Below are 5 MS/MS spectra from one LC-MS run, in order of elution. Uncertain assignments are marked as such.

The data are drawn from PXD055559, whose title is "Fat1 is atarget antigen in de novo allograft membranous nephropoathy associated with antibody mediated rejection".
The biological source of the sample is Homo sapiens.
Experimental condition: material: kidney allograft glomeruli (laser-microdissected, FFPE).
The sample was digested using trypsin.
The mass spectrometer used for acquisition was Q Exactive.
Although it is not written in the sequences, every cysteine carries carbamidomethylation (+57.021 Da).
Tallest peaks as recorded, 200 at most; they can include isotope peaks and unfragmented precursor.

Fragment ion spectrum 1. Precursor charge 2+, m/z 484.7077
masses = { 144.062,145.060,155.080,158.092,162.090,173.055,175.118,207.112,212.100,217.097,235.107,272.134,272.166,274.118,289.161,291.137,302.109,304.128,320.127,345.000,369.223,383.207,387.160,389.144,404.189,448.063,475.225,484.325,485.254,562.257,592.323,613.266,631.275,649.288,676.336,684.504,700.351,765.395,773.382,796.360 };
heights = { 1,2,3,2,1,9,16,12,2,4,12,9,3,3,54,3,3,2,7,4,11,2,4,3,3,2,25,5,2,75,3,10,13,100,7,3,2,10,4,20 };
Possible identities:
- GDFSSAN(deam)NR | 98%
Modifications: deamidation on N7 | Theoretical neutral mass: 967.3995 Da | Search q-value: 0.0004 | Protein match: Fibrinogen alpha chain (FGA, P02671) | Position in protein: 115-123
Matched peaks:
- 145.060: a2
- 158.092: y1-NH3
- 173.055: b2
- 175.118: y1
- 207.112: internal FS-CO
- 217.097: internal FS-H2O
- 235.107: internal FS
- 272.134: y2-NH3
- 289.161: y2
- 302.109: b3-H2O
- 320.127: b3
- 387.160: y3-NH3
- 389.144: b4-H2O
- 404.189: y3
- 475.225: y4
- 562.257: y5
- 631.275: y6-H2O
- 649.288: y6
- 796.360: y7

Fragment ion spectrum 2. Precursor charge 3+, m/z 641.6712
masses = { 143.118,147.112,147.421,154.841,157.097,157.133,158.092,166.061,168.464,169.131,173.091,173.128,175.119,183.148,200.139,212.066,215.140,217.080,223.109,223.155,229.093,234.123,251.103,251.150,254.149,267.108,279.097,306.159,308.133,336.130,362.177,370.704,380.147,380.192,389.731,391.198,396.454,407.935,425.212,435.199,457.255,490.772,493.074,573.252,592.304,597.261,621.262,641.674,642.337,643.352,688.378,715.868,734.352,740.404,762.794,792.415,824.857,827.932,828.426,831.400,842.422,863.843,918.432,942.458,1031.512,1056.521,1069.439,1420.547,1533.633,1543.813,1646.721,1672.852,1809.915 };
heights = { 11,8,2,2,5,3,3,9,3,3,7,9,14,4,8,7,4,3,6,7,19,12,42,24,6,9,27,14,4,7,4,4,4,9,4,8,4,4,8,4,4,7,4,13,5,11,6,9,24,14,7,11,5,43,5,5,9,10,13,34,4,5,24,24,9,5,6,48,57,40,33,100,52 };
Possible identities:
- LHELQEK(me)LSPLGEEMR | 70%
- LHELQE(me)KLSPLGEEMR | 15%
The doubt is over which residue is modified.
Protein match: Apolipoprotein A-I (APOA1, P02647) | Position in protein: 158-173
Matched peaks for the first candidate:
- 158.092: y1-NH3
- 175.119: y1
- 223.155: a2
- 251.150: b2
- 267.108: internal HE
- 306.159: y2
- 362.177: b3-H2O
- 380.192: b3
- 435.199: y3
- 621.262: y5
- 641.674: precursor+++
- 715.868: y12++
- 734.352: y6
- 827.932: y14-H2O++
- 828.426: y14-H2O++ iso1
- 831.400: y7
- 918.432: y8
- 1031.512: y9
- 1543.813: y13
- 1672.852: y14
- 1809.915: y15

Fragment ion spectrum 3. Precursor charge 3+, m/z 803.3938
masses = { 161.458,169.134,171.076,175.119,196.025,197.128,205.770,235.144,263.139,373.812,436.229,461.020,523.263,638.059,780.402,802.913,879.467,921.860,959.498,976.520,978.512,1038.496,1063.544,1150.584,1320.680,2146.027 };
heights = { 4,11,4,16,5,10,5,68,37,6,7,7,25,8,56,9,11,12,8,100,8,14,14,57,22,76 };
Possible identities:
- VYACEVTHQGLSSPVTK(fo)SFNR | 90%
Modifications: formylation on K17 | Theoretical neutral mass: 2407.1590 Da
Matched peaks:
- 169.134: internal PV-CO
- 175.119: y1
- 197.128: internal PV
- 235.144: a2
- 263.139: b2
- 436.229: y3
- 523.263: y4
- 780.402: y6
- 879.467: y7
- 959.498: y8-NH3
- 976.520: y8
- 1063.544: y9
- 1150.584: y10
- 1320.680: y12
- 2146.027: y19

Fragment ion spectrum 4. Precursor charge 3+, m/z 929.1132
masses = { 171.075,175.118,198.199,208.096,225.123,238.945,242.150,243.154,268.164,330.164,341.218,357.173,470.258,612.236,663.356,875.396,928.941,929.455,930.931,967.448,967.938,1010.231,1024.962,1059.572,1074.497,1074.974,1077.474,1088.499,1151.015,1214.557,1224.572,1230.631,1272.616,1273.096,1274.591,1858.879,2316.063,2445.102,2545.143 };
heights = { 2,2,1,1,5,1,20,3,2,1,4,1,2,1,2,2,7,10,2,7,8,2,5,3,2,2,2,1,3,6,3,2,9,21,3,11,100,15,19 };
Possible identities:
- LQVEPAVDTSGVQCYGPGIEGQGVFR with a sodium ion in place of a proton (+21.982 Da) (unlocalised) | 40%
Matched peaks:
- 175.118: y1
- 225.123: b2-NH3
- 242.150: b2
- 243.154: b2 iso1
- 268.164: internal PAV
- 341.218: b3
- 470.258: b4
- 663.356: y6
- 967.448: y18++
- 1024.962: y19++
- 1074.497: y20++
- 1214.557: y23-NH3++
- 1272.616: y24++
- 1858.879: b18
- 2316.063: y22
- 2445.102: y23

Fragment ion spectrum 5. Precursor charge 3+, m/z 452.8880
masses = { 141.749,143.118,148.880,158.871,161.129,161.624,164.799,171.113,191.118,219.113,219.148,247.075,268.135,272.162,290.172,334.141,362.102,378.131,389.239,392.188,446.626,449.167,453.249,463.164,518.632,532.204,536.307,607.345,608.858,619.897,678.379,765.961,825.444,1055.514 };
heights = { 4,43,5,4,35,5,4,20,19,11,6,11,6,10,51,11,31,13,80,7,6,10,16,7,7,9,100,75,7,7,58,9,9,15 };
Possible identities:
- AVMDDFAAFVEK(me) | 85%
- AVMDDFAAFVE(me)K | 5%
The doubt is over which residue is modified.
Modifications: methylation on K12 | Theoretical neutral mass: 1355.6431 Da | Protein match: Albumin (ALB, P02768) | Position in protein: 570-581
Matched peaks for the first candidate:
- 143.118: a2
- 161.129: y1
- 171.113: b2
- 191.118: internal FA-CO
- 219.113: internal FA
- 247.075: internal MD
- 272.162: y2-H2O
- 290.172: y2
- 334.141: internal DFA
- 362.102: internal MDD
- 378.131: internal DDF
- 389.239: y3
- 449.167: internal DDFA
- 532.204: b5
- 536.307: y4
- 607.345: y5
- 678.379: y6
- 825.444: y7
- 1055.514: y9